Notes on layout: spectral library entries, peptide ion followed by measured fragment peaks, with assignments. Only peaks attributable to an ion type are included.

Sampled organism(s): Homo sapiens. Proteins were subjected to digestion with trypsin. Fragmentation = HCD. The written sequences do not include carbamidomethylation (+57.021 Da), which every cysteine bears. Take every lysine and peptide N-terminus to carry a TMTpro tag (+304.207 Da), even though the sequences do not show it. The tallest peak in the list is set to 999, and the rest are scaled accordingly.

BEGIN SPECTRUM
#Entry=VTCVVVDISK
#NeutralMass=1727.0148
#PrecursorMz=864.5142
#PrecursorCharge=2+
mz, rel_int, label
1077.592, 999, b7+
764.430, 976, b4+
305.214, 824, tag ion
404.283, 813, b1+
665.361, 813, b3+
376.287, 704, a1+
538.351, 686, y2+
451.320, 620, y1+
766.463, 594, y4+
962.567, 533, b6+
651.436, 516, y3+
736.435, 424, a4+
505.331, 422, b2+
361.154, 381, internal-TCV
964.601, 328, y6+
637.366, 261, a3+
1063.665, 237, y7+
END SPECTRUM
Confidence in the match: 0.99